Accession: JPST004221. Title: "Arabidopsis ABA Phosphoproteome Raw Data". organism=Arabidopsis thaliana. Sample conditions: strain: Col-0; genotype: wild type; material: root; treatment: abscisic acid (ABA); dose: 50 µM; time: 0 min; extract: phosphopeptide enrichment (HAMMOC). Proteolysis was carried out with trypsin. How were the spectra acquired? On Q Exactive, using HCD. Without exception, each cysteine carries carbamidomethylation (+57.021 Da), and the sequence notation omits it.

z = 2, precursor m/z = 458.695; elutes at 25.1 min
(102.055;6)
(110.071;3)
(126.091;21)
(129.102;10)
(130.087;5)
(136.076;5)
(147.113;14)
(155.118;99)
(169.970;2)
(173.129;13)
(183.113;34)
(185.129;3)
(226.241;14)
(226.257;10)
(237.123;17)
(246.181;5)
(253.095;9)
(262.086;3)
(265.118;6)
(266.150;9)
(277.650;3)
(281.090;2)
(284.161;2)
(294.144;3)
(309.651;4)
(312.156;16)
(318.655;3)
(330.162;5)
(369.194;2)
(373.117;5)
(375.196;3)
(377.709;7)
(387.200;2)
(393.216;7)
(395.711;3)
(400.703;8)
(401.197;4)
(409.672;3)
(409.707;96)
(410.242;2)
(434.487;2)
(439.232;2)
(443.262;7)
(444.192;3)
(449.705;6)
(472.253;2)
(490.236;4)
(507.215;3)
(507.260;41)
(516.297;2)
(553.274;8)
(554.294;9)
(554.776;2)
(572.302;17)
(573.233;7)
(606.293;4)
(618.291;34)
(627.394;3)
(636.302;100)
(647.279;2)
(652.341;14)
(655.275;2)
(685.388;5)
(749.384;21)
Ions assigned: 147.113 y1 | 246.181 y2 | 393.216 y3 | 507.260 y4 | 636.302 y5 | 318.655 y5^2 | 749.384 y6 | 375.196 y6^2 | 281.090 b2 | 129.102 y1-H2O | 130.087 y1-NH3 | 443.262 y4-CH4SO | 490.236 y4-NH3 | 572.302 y5-CH4SO | 618.291 y5-H2O | 309.651 y5-H2O^2 | 685.388 y6-CH4SO | 183.113 b2-H3PO4 | 312.156 b3-H3PO4 | 573.233 b5-H3PO4 | 253.095 a2 | 409.707 p-H3PO4^2 | 262.086 NM[Oxidation] internal | 102.055 immonium E
Call: S[Phospho]LENM[Oxidation]VK, firm
PTMs: phosphorylation on S1 and oxidation on M5
Calculated monoisotopic mass: 915.3773 Da
Explained intensity: 59%
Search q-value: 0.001
Taxon: Arabidopsis thaliana
Measured neutral mass: 915.375 Da